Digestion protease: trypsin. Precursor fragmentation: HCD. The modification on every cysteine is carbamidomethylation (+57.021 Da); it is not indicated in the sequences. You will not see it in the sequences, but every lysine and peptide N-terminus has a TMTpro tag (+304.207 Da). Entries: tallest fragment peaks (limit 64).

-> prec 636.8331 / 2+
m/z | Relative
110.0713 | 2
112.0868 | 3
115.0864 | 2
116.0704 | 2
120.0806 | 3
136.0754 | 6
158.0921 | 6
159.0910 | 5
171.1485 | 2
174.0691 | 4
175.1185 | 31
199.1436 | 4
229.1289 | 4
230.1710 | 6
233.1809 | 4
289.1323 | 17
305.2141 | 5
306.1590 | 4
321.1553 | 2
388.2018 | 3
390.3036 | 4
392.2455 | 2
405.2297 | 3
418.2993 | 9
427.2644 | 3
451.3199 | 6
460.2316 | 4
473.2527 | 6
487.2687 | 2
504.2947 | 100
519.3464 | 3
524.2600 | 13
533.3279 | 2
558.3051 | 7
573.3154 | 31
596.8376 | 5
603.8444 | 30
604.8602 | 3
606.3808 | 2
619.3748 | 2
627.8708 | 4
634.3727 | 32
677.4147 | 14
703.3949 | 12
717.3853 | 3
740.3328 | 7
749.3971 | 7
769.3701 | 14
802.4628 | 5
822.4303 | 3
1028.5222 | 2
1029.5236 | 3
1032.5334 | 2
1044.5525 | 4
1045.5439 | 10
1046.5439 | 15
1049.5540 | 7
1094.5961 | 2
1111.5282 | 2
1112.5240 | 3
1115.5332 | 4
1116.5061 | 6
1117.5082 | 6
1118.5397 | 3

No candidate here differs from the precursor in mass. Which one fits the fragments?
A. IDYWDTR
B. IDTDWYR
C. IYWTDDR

B, peptide IDTDWYR. Matching b and y ions: 4 for A, 7 for B and 2 for C.

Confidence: confident, 98%
Ion assignments:
mz,ion
175.1185,y1 +R
524.2600,y3 +WY
740.3328,y5 +TD
418.2993,b1 +I
533.3279,b2 +D
634.3727,b3 +T
749.3971,b4 +D
158.0921,y1-NH3
321.1553,y2-NH3
390.3036,a1
606.3808,a3
112.0868,imm. R-NH3
136.0754,imm. Y
159.0910,imm. W
305.2141,intact tag